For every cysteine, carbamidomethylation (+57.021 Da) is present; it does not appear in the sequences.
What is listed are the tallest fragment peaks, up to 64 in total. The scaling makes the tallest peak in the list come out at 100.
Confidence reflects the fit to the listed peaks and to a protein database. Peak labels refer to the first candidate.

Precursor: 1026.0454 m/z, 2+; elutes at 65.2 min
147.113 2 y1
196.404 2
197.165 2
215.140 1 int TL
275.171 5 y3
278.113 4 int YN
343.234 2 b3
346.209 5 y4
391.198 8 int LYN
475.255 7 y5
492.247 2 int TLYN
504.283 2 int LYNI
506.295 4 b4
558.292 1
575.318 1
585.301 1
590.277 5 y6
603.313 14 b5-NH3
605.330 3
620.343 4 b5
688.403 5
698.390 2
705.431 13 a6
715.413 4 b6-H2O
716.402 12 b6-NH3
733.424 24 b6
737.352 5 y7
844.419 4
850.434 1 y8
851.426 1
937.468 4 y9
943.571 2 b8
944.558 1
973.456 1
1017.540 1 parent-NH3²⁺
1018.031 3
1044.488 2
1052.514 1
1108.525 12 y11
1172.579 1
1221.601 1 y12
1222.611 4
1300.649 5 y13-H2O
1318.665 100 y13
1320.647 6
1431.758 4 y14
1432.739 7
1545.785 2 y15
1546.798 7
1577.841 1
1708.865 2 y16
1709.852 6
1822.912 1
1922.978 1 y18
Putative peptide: KTLYNIPIGNSLFDEAGAK (99%)
Formula: C93H147N23O29 | Precursor mass error: +1.3 ppm | Matched intensity: 80% | Backbone bonds with an ion: 15 of 18 | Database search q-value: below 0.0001 | Observed mass: 2050.076 Da

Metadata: Sample: Sordaria macrospora. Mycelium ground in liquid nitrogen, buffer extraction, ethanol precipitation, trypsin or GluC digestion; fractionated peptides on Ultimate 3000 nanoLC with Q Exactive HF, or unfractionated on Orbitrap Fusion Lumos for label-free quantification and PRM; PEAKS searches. Peptides were generated by digestion with trypsin.